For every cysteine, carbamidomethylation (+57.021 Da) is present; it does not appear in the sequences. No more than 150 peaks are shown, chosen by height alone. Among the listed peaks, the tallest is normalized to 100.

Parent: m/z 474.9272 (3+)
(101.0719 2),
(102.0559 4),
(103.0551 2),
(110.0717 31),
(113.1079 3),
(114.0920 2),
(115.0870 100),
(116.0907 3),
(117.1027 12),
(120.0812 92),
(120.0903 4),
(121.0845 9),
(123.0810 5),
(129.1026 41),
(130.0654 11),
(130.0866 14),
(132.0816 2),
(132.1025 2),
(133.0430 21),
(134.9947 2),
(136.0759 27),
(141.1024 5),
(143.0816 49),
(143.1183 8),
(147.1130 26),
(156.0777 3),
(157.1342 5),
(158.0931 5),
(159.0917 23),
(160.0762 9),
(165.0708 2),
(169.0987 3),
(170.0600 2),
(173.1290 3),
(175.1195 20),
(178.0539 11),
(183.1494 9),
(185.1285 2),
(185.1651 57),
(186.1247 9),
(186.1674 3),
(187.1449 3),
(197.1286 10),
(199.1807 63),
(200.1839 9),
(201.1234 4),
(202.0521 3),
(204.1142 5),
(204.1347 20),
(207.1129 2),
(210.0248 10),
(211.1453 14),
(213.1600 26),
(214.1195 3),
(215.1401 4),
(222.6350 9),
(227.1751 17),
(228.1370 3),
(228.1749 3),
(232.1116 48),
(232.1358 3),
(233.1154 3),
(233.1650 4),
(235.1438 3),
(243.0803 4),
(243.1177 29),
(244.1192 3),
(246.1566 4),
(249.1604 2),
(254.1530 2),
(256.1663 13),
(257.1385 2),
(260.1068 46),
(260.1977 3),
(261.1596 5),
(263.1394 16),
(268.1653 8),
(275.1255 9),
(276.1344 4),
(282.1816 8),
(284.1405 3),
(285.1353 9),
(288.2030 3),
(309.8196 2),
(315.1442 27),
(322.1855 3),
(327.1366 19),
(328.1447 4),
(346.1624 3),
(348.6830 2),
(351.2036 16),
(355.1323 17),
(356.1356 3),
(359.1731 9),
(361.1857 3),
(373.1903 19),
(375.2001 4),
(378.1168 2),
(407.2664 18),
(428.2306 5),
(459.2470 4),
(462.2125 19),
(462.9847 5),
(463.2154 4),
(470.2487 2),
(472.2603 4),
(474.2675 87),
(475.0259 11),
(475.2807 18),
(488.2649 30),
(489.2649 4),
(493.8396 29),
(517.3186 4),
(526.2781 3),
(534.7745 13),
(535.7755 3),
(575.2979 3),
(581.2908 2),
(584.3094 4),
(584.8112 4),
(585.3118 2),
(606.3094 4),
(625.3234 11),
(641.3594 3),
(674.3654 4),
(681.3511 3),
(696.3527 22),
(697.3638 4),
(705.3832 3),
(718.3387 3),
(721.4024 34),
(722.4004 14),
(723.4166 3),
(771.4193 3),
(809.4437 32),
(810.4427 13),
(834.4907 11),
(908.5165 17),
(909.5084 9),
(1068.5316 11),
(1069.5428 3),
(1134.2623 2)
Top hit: (+43.01)-VLVCVLAHHFGK, 99%
Mods: carbamylation on the N-terminus
Theoretical neutral mass: 1421.7602 Da
Protein's organism: Homo sapiens
Annotation:
a1 115.09
F immonium 120.08
b1 143.08
y1-H2O 129.10
y7 809.44
H immonium 110.07
y4 488.26
y1 147.11
y6 696.35
C(cam) immonium 133.04
y2 204.13
internal-LVC 373.19
y8 908.52
y3 351.20
y1-NH3 130.09
b2 256.17
y7 iso1 810.44
y9^2+ 534.77
y5 625.32
internal-VCV 359.17
F immonium iso1 121.08
y2-H2O 186.12
y10^2+ 584.31
y4 iso1 489.26
y10^2+ iso1 584.81
internal-LAHH 459.25
internal-LVCV 472.26
internal-AHH 346.16
internal-LAH 322.19
a1 iso1 116.09
y4-H2O 470.25
y10^2+ iso2 585.31
y6^2+ 348.68

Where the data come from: The sample was sourced from Homo sapiens. Which fragmentation method? HCD.